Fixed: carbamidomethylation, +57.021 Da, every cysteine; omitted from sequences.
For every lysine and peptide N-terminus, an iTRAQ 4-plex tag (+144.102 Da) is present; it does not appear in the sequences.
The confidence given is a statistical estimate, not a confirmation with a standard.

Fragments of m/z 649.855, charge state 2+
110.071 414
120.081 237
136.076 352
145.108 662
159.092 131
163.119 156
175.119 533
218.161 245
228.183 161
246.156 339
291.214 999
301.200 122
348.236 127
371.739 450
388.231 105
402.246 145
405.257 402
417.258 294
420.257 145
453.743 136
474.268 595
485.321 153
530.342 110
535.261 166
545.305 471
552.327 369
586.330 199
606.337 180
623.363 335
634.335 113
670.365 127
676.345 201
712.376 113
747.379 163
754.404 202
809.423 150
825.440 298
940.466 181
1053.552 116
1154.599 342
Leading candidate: TLDAMAFNK (99%)
Theoretical neutral mass: 1297.6944 Da | Cleavages seen: 8 of 8 | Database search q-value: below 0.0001 | Order not shown by the fragments: none
Fragment annotation: 120.081 imm. F, 145.108 tag ion, 218.161 a1, 246.156 b1, 291.214 y1, 388.231 y2-NH3, 405.257 y2, 474.268 b3, 545.305 b4, 552.327 y3, 606.337 y4-NH3, 623.363 y4, 676.345 b5, 747.379 b6, 754.404 y5, 825.440 y6, 940.466 y7, 1053.552 y8

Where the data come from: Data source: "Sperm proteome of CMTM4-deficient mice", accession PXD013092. Sample species: Mus musculus. Protein cleavage by trypsin. Acquisition was done on Q Exactive.